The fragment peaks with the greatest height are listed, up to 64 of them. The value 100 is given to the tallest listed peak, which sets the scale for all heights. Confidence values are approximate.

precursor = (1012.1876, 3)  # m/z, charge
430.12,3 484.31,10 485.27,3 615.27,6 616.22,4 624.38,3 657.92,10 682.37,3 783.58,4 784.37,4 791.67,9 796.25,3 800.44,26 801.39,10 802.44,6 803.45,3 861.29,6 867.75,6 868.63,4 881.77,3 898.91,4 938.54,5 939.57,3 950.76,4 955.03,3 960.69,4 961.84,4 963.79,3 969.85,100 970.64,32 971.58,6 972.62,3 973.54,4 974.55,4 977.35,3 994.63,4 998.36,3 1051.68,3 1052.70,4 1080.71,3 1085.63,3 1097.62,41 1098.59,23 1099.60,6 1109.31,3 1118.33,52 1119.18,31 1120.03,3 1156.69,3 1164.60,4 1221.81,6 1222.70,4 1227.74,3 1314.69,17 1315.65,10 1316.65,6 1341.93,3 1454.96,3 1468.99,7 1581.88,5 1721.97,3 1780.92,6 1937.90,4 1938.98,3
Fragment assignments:
430.12	y4
973.54	y9
1314.69	y12
657.92	y12(2+)
1581.88	y15
791.67	y15(2+)
1937.90	y19
969.85	y19(2+)
1118.33	y22(2+)
800.44	b8
998.36	b10
1097.62	b11
801.39	b8+i
1098.59	b11+i
1315.65	y12+i
1938.98	y19+i
Assignment: NAMKQAGVPTVPGSDGPLPEDEETALAIAR (about even)
Neutral mass: 3033.541 Da

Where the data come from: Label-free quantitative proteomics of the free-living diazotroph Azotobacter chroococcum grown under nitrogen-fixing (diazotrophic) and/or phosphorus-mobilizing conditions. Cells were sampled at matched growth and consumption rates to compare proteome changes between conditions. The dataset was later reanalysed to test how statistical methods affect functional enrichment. Sample conditions: organism: Azotobacter chroococcum; strain: NCIMB 8003; material: cells. Digestion: trypsin. Fragmentation: CID; instrument: Orbitrap Fusion. MS2 resolution: low (0.5 m/z tolerance).